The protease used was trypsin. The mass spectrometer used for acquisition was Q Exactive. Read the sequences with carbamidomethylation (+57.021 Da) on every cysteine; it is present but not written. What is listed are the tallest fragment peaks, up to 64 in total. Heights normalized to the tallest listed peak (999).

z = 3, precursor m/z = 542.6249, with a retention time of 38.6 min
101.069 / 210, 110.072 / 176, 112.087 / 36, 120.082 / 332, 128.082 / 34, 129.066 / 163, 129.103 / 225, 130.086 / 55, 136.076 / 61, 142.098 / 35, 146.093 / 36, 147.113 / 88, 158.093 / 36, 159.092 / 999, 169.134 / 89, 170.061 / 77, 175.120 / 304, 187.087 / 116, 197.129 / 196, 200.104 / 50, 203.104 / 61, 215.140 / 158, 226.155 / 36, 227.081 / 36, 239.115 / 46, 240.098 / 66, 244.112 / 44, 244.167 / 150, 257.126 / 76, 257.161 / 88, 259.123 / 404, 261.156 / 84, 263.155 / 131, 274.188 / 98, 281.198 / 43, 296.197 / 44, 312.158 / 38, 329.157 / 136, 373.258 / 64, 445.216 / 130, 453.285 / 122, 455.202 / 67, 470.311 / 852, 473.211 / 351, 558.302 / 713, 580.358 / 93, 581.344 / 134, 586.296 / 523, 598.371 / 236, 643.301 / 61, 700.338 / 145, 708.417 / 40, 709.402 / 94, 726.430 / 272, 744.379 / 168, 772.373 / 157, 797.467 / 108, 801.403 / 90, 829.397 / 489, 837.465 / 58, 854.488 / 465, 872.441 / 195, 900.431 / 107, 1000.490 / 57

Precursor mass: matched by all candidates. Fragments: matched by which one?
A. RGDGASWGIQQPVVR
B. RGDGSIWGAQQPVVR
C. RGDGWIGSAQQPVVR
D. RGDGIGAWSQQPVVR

RGDGSIWGAQQPVVR, choice B.

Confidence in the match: confident
Assignments:
175.12	y1
274.19	y2
373.26	y3
470.31	y4
598.37	y5
726.43	y6
797.47	y7
854.49	y8
329.16	b3
473.21	b5
586.30	b6
772.37	b7
829.40	b8
900.43	b9
158.09	y1-NH3
257.16	y2-NH3
453.29	y4-NH3
581.34	y5-NH3
709.40	y6-NH3
837.47	y8-NH3
455.20	b5-H2O
445.22	a5
558.30	a6
744.38	a7
801.40	a8
872.44	a9
129.07	internal GA
169.13	internal PV-CO
197.13	internal PV
200.10	internal AQ
257.13	internal QQ
296.20	internal PVV
112.09	R-NH3 immonium
159.09	W immonium